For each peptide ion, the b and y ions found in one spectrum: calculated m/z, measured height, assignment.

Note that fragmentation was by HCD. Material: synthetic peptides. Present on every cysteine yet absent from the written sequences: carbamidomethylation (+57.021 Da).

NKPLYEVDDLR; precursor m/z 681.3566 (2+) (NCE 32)
175.12	6	y1
243.15	15	b2
288.20	56	y2
340.20	1	b3
403.23	10	y3
453.28	2	b4
455.22	1	y7++
511.76	1	y8++
518.26	3	y4
560.29	15	y9++
616.35	1	b5
617.33	8	y5
624.34	4	y10++
745.39	1	b6
746.37	10	y6
844.46	1	b7
909.43	24	y7
959.48	1	b8
1022.52	10	y8
1074.51	2	b9
1119.57	100	y9

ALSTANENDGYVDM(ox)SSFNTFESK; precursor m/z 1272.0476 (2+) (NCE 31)
185.13	51	b2
234.14	89	y2
272.16	25	b3
363.19	61	y3
510.26	76	y4
611.30	54	y5
725.35	87	y6
872.41	67	y7
959.45	54	y8
1046.48	65	y9
1193.51	31	y10
1308.54	100	y11
1407.61	61	y12
1627.69	33	y14

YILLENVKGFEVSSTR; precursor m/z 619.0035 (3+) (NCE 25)
175.12	1	y1
225.62	1	y4++
275.15	1	y5++
276.17	1	y2
277.15	23	b2
363.20	1	y3
390.24	6	b3
413.21	1	y7++
450.23	4	y4
503.32	1	b4
505.77	1	y9++
549.30	3	y5
555.30	1	y10++
589.33	1	b10++
612.32	5	y11++
632.37	1	b5
653.86	1	b11++
676.84	17	y12++
678.34	3	y6
733.39	27	y13++
746.41	1	b6
789.93	100	y14++
790.42	87	b14++
825.41	1	y7
845.48	1	b7
846.47	6	y15++
882.43	6	y8
1010.53	3	y9
1109.59	1	y10
1223.64	1	y11
1306.70	1	b11

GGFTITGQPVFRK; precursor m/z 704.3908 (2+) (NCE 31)
147.11	1	y1
262.12	13	b3
303.21	5	y2
363.17	29	b4
450.28	6	y3
466.77	7	y8++
476.25	5	b5
523.31	8	y9++
573.84	15	y10++
577.30	5	b6
634.32	1	b7
646.40	53	y5
675.88	2	y12++
762.38	2	b8
774.46	9	y6
831.48	54	y7
932.53	100	y8
1045.62	29	y9
1146.66	11	y10

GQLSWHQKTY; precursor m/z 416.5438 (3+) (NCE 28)
182.08	28	y1
186.09	63	b2
283.13	29	y2
299.17	3	b3
338.67	21	y5++
411.22	10	y3
431.71	30	y6++
475.23	81	y7++
483.25	2	b8++
531.77	100	y8++
539.28	16	y4
676.34	35	y5
862.42	8	y6
949.45	9	y7

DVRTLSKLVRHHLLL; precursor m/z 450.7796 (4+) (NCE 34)
132.10	54	y1
186.11	1	b3++
215.10	4	b2
245.19	25	y2
371.20	11	b3
435.93	17	b11+++
457.28	5	b8++
481.62	100	b12+++
495.33	2	y4
500.82	3	y8++
506.81	1	b9++
519.31	42	b13+++
529.34	3	y13+++
557.01	4	b14+++
564.87	3	y9++
584.86	17	b10++
608.39	5	y10++
632.39	4	y5
653.39	50	b11++
721.92	76	b12++
778.46	3	b13++
800.46	5	b7
1000.64	1	y8

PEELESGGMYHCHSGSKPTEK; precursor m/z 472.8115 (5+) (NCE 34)
147.11	19	y1
227.10	51	b2
237.63	6	y4++
276.16	6	y2
356.15	100	b3
373.71	2	y7++
377.20	6	y3
377.51	2	y10+++
417.22	10	y8++
423.20	13	y11+++
469.23	60	b4
474.26	34	y4
477.55	17	y12+++
485.75	5	y9++
521.23	7	y13+++
540.24	19	y14+++
559.25	27	y15+++
565.77	15	y10++
588.26	13	y16+++
598.27	12	b5
602.35	3	y5
634.30	23	y11++
689.38	4	y6
715.83	22	y12++
746.40	11	y7
781.35	5	y13++
809.86	6	y14++
833.44	13	y8
838.37	5	y15++
970.50	4	y9
1130.53	4	y10

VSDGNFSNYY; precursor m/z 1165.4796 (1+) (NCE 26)
345.14	7	y2
459.19	4	y3
473.20	20	b5
546.22	6	y4
620.27	51	b6
693.29	12	y5
707.30	23	b7
807.33	5	y6
821.34	46	b8
979.38	6	y8
984.41	100	b9
1066.41	7	y9